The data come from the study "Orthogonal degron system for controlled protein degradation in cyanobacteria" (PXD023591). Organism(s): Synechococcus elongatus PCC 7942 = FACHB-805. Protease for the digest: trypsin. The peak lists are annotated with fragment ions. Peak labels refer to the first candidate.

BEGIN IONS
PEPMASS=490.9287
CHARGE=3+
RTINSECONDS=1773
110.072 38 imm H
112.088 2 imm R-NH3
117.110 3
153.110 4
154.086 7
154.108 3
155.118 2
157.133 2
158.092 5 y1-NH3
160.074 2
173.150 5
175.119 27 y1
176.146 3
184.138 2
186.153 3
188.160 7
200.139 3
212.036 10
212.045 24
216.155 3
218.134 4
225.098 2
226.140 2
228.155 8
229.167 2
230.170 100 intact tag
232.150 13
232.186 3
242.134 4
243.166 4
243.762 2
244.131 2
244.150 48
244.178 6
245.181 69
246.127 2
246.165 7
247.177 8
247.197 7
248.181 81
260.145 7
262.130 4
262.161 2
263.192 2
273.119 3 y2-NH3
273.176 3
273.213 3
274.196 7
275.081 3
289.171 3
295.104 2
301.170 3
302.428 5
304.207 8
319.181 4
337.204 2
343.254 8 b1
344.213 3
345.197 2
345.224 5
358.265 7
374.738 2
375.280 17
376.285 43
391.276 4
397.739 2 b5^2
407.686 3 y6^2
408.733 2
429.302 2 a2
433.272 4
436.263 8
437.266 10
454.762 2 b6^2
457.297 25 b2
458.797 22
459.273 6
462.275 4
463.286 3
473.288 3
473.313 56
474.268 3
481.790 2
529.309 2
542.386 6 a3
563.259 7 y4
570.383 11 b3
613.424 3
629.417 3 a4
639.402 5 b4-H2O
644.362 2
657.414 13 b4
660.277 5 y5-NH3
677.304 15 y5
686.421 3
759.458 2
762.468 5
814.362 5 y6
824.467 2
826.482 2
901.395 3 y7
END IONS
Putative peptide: [+229.1629]-LNISHNC[+57.0215]LDR
Confidence: 99%
Other possibilities: none found
Mods: a TMT 6/10/11-plex tag on the N-terminus and carbamidomethylation on C7
Elemental formula: C58[13C]4H104N19[15N]O19S
Monoisotopic mass: 1469.7612 Da
Precursor mass error: +2.1 ppm
Share of listed intensity explained: 31%
Backbone bonds with an ion: 7 of 9
Protein: Acetyl-coenzyme A synthetase (acsA, Q31NI7)
Protein positions: 82-91
Residues the ladder does not order: C7-D9